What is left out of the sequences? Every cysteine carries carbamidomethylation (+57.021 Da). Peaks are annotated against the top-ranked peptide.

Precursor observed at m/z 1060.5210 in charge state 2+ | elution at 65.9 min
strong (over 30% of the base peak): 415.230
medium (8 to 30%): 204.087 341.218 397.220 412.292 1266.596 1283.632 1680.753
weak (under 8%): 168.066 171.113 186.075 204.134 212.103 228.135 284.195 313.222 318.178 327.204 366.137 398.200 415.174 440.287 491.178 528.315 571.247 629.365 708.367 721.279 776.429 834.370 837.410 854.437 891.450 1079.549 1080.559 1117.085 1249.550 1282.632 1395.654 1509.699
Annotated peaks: 204.134 [y2 +GK]; 318.178 [y3 +N]; 415.230 [y4 +P]; 528.315 [y5 +I]; 629.365 [y6 +T]; 776.429 [y7 +F]; 891.450 [y8 +D]; 1266.596 [y11 +PYD]; 1395.654 [y12 +E]; 1509.699 [y13 +N]; 1680.753 [y15 +GN]; 171.113 [b2 +GL]; 284.195 [b3 +L]; 341.218 [b4 +G]; 440.287 [b5 +V]; 854.437 [b9]; 397.220 [y4-H2O]; 398.200 [y4-NH3]; 708.367 [b8-NH3]; 837.410 [b9-NH3]; 313.222 [a4]; 412.292 [a5]; 212.103 [internal PN]; 327.204 [internal LGVG]; 491.178 [internal PYDD]
Leading candidate: GLLGVGNNEPYDDFTIPNGK
Estimated probability: 99%
Runners-up: n/a
Modifications: none
Theoretical neutral mass: 2119.0222 Da
Matched intensity: 74%
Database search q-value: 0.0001
Order not shown by the fragments: G1-L2, G6-N7, P10-D12, G19-K20

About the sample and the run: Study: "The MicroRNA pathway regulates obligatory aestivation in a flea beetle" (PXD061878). Sample: Psylliodes chrysocephalus. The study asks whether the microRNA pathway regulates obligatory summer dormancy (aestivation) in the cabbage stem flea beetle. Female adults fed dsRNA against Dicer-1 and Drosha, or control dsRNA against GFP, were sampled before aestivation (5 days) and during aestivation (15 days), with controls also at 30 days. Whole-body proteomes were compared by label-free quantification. The sample: material: whole body, adult females (pool of 4). Proteolytic enzyme: trypsin. Peptides were fragmented with HCD and the spectra were recorded on Q Exactive.